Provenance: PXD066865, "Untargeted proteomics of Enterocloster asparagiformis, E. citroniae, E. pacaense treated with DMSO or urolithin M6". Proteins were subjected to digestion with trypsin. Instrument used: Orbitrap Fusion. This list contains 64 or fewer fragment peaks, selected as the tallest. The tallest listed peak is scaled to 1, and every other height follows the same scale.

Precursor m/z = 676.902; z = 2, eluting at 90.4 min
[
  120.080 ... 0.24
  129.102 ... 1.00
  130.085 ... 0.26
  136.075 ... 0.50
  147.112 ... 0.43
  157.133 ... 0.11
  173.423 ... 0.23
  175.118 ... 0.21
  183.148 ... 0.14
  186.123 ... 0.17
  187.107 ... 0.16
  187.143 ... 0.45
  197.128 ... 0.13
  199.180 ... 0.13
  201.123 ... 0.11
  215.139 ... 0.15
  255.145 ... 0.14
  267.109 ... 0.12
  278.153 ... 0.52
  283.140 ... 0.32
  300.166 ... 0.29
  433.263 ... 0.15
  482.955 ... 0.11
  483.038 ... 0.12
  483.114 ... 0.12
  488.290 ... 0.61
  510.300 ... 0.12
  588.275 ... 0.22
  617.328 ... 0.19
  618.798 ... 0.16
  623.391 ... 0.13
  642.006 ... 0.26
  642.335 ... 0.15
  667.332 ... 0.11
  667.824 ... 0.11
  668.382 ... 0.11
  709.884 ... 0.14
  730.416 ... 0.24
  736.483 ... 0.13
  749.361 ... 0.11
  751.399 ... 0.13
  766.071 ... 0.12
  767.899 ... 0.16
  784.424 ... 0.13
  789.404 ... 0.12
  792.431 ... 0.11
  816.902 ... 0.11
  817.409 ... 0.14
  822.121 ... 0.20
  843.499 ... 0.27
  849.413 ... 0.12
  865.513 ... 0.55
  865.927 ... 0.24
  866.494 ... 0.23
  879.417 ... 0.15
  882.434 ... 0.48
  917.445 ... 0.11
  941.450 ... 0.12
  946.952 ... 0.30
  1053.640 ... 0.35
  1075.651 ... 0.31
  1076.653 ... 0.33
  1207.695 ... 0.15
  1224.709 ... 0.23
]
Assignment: KGNPILLEPIMK
Certainty: high
Modifications: none
Molecular formula: C62H109N15O16S
Theoretical neutral mass: 1351.7897 Da
Matched intensity: 48%
Cleavages seen: 9 of 11
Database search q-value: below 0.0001
Measured neutral mass: 1351.789 Da
Residues whose order the peaks leave open: P4-I5, P9-I10
Fragment annotation:
[
  120.080 ... 0.24 [?]
  129.102 ... 1.00 [y1-H2O]
  130.085 ... 0.26 [y1-NH3]
  136.075 ... 0.50 [?]
  147.112 ... 0.43 [y1]
  157.133 ... 0.11 [?]
  173.423 ... 0.23 [?]
  175.118 ... 0.21 [?]
  183.148 ... 0.14 [?]
  186.123 ... 0.17 [b2]
  187.107 ... 0.16 [?]
  187.143 ... 0.45 [?]
  197.128 ... 0.13 [?]
  199.180 ... 0.13 [?]
  201.123 ... 0.11 [?]
  215.139 ... 0.15 [?]
  255.145 ... 0.14 [?]
  267.109 ... 0.12 [?]
  278.153 ... 0.52 [y2]
  283.140 ... 0.32 [b3-NH3]
  300.166 ... 0.29 [b3]
  433.263 ... 0.15 [b8++]
  482.955 ... 0.11 [?]
  483.038 ... 0.12 [?]
  483.114 ... 0.12 [?]
  488.290 ... 0.61 [y4]
  510.300 ... 0.12 [b5]
  588.275 ... 0.22 [?]
  617.328 ... 0.19 [y5]
  618.798 ... 0.16 [?]
  623.391 ... 0.13 [b6]
  642.006 ... 0.26 [?]
  642.335 ... 0.15 [?]
  667.332 ... 0.11 [?]
  667.824 ... 0.11 [?]
  668.382 ... 0.11 [p-NH3++]
  709.884 ... 0.14 [?]
  730.416 ... 0.24 [y6]
  736.483 ... 0.13 [b7]
  749.361 ... 0.11 [?]
  751.399 ... 0.13 [?]
  766.071 ... 0.12 [?]
  767.899 ... 0.16 [?]
  784.424 ... 0.13 [?]
  789.404 ... 0.12 [?]
  792.431 ... 0.11 [?]
  816.902 ... 0.11 [?]
  817.409 ... 0.14 [?]
  822.121 ... 0.20 [?]
  843.499 ... 0.27 [y7]
  849.413 ... 0.12 [?]
  865.513 ... 0.55 [b8]
  865.927 ... 0.24 [?]
  866.494 ... 0.23 [?]
  879.417 ... 0.15 [?]
  882.434 ... 0.48 [?]
  917.445 ... 0.11 [?]
  941.450 ... 0.12 [?]
  946.952 ... 0.30 [?]
  1053.640 ... 0.35 [y9]
  1075.651 ... 0.31 [b10]
  1076.653 ... 0.33 [b10 13C]
  1207.695 ... 0.15 [y11-NH3]
  1224.709 ... 0.23 [y11]
]